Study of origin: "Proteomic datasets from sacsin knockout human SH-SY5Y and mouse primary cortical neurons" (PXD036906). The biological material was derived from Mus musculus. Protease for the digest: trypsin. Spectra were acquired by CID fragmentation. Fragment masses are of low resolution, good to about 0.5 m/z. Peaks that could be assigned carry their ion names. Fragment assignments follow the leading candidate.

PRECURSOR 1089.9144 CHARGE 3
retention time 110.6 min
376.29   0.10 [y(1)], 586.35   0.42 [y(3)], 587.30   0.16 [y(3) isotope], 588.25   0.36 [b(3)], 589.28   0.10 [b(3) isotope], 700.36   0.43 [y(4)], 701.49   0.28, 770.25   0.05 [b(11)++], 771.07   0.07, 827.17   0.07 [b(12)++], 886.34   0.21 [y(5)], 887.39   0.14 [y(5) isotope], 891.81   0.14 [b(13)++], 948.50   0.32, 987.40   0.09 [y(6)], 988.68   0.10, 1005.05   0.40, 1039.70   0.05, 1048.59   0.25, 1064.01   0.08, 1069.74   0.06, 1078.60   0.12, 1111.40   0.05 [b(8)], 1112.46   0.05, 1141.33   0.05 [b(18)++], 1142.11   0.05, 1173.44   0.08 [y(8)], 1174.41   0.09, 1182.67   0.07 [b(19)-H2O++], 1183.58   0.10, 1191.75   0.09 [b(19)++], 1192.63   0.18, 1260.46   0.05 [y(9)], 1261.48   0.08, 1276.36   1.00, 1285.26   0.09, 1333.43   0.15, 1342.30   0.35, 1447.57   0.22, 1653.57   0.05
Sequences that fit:
1) [+229.1629]-ETQPPETVQNWIELLSGETWNPLK[+229.1629] (90%)
Formula: C143[13C]8H233N33[15N]2O45; Calculated mass: 3266.7229 Da; Precursor mass error: -0.5 ppm; Explained intensity: 39%; Bonds covered: 12 of 23; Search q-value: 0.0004; Protein match: Golgi phosphoprotein 3 (Golph3, Q9CRA5); Protein positions: 142-165; Protein's organism: Mus musculus; Measured neutral mass: 3266.721 Da